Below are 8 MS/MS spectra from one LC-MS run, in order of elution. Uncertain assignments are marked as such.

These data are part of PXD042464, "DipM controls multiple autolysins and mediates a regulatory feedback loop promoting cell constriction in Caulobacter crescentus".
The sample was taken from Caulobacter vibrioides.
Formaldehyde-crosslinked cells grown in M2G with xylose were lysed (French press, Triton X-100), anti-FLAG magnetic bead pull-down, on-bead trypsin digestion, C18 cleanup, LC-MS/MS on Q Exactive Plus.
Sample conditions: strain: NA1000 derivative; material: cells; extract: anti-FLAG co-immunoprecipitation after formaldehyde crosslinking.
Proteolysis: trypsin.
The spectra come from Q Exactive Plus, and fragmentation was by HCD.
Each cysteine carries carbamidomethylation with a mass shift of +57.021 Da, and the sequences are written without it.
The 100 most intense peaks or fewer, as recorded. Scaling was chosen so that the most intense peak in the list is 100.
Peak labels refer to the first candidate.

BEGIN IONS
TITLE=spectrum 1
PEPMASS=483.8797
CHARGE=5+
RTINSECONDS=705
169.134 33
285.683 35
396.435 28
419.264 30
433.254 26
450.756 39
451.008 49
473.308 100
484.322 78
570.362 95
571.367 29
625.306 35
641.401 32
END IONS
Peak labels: y5²⁺ (285.683), y8²⁺ (419.264), y4 (473.308), y5 (570.362), y5 13C (571.367), y6 (641.401)
Candidate peptides:
1) QAVKPTQVSREPEKPVAPPTKK (uncertain)

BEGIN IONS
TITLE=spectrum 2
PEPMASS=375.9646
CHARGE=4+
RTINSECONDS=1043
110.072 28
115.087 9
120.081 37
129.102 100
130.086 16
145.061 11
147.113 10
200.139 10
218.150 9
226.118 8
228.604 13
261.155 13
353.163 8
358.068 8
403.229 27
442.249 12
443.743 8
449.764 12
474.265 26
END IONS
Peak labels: y1-H2O (129.102), y1-NH3 (130.086), b2 (145.061), y1 (147.113), y2 (261.155), y4 (403.229), y5 (474.265)
Candidate peptides:
1) SGAKLDKDVIAAANK (probable)
Elemental formula: C64H113N19O22; Theoretical neutral mass: 1499.8308 Da; Bonds covered: 5 of 14; Source protein: D-3-phosphoglycerate dehydrogenase (CCNA_03322, A0A0H3CCT7); Organism: Caulobacter vibrioides; Order not shown by the fragments: S1-G2, A3-I10

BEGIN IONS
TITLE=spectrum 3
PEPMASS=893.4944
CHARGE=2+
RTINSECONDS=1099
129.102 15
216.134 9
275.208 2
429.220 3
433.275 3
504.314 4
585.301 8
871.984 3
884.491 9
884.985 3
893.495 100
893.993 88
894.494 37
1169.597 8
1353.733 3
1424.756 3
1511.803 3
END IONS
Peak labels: y1-H2O (129.102), int(SK) (216.134), y2 (275.208), b4 (429.220), y4 (433.275), y5 (504.314), b12²⁺ (585.301), precursor-H2O²⁺ (884.491), precursor-H2O²⁺ 13C (884.985), precursor²⁺ (893.495), precursor²⁺ 13C (893.993), precursor²⁺ 13C2 (894.494), b12 (1169.597), b14 (1353.733), b15 (1424.756), b16 (1511.803)
Candidate peptides:
1) TGRNPATGATIEIAASKK (probable)
Elemental formula: C75H132N24O26; Theoretical neutral mass: 1784.9745 Da; Bonds covered: 6 of 17; Source protein: DNA-binding protein HU (CCNA_02416, A0A0H3CAE3); Organism: Caulobacter vibrioides; Order not shown by the fragments: T1-N4, P5-E12

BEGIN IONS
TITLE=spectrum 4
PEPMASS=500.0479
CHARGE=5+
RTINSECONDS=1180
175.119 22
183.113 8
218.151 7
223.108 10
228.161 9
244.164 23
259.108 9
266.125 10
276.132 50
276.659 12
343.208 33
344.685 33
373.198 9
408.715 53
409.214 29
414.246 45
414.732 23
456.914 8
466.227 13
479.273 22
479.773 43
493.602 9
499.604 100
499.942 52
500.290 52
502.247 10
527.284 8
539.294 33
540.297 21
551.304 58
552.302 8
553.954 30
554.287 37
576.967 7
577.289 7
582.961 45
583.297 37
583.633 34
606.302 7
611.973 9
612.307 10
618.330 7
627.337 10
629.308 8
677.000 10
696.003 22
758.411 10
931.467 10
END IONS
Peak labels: y1 (175.119), b2-NH3 (259.108), int(AGH) (266.125), b2 (276.132), y3 (343.208), y6²⁺ (344.685), y7²⁺ (373.198), y8²⁺ (408.715), y8²⁺ 13C (409.214), y4 (414.246), y9²⁺ (466.227), y5 (551.304), y5 13C (552.302), y16³⁺ (553.954), y16³⁺ 13C (554.287), y17³⁺ (582.961), y17³⁺ 13C (583.297), y17³⁺ 13C2 (583.633), y18³⁺ (611.973), y18³⁺ 13C (612.307)
Candidate peptides:
1) FQVGSGSSSYARPAVADAGHHAPAR (secure)
Elemental formula: C107H162N36O34; Theoretical neutral mass: 2495.2054 Da; Bonds covered: 12 of 24; Source protein: Chemoreceptor McpA (mcpA, Q00986); Organism: Caulobacter vibrioides; Order not shown by the fragments: F1-Q2, V3-S7, Y10-A16, P23-A24

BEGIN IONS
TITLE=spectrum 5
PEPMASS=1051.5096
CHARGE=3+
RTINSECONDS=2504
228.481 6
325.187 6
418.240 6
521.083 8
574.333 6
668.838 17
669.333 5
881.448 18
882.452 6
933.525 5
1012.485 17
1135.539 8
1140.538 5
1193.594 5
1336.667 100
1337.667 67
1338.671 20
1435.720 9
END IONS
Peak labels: int(QVP) (325.187), y4 (418.240), y6 (574.333), y13²⁺ (668.838), y13²⁺ 13C (669.333), y9 (881.448), y9 13C (882.452), y10 (1012.485), b10 (1135.539), y11 (1140.538), y13 (1336.667), y13 13C (1337.667), y13 13C2 (1338.671), y14 (1435.720)
Candidate peptides:
1) YSEPMKATVQGPDGQQVPVQMGSYGVGVSR (probable)
Elemental formula: C135H214N38O45S2; Theoretical neutral mass: 3151.5067 Da; Bonds covered: 8 of 29; Source protein: Proline--tRNA ligase (proS, B8GWT1); Organism: Caulobacter vibrioides; Order not shown by the fragments: Y1-Q10, G11-Q16, P18-V19, G22-Y24, G25-V26, G27-R30

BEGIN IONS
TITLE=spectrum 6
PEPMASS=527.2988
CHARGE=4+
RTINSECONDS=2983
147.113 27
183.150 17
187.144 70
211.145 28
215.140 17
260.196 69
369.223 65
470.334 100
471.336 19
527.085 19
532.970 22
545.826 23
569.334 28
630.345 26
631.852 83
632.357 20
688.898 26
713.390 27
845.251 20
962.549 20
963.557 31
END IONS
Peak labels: y1 (147.113), int(LP-CO) (183.150), y3²⁺ (187.144), int(LP) (211.145), int(TL) (215.140), y2 (260.196), y4 (470.334), y4 13C (471.336), y9²⁺ (545.826), b6 (630.345), y11²⁺ (631.852), y11²⁺ 13C (632.357), b7-H2O (713.390), y8 (962.549)
Candidate peptides:
1) TDKATLTIGDKSYELPILK (probable)
Elemental formula: C95H160N22O31; Theoretical neutral mass: 2105.1620 Da; Bonds covered: 8 of 18; Source protein: Citrate synthase (CCNA_01983, A0A0H3C985); Organism: Caulobacter vibrioides; Order not shown by the fragments: T1-L6, T7-I8, G9-D10, S12-L15

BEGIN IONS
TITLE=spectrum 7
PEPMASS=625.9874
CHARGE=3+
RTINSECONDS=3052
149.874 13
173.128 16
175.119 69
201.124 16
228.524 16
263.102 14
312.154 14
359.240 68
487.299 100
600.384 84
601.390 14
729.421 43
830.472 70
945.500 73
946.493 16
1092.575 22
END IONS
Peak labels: a2 (173.128), y1 (175.119), b2 (201.124), int(FD) (263.102), b3-H2O (312.154), y3 (359.240), y4 (487.299), y5 (600.384), y5 13C (601.390), y6 (729.421), y7 (830.472), y8 (945.500), y9 (1092.575)
Candidate peptides:
1) LSETAGPGAFDTEIQALR (secure)
Elemental formula: C81H130N22O29; Theoretical neutral mass: 1874.9374 Da; Bonds covered: 9 of 17; Source protein: Acetyl-coenzyme A carboxylase carboxyl transferase subunit alpha (accA, B8H2N7); Organism: Caulobacter vibrioides; Order not shown by the fragments: L1-S2, E3-A9, A16-L17

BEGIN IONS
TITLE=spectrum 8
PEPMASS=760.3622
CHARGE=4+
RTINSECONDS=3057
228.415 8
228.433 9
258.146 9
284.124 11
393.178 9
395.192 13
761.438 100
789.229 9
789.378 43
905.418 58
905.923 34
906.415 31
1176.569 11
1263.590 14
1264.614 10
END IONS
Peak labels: int(PAD) (284.124), y3 (393.178), y7²⁺ (395.192), y7 (789.378), y16²⁺ (905.418), y16²⁺ 13C (905.923)
Candidate peptides:
1) MKAVVWDNDGLGASYRDEEIPADLMDK (uncertain)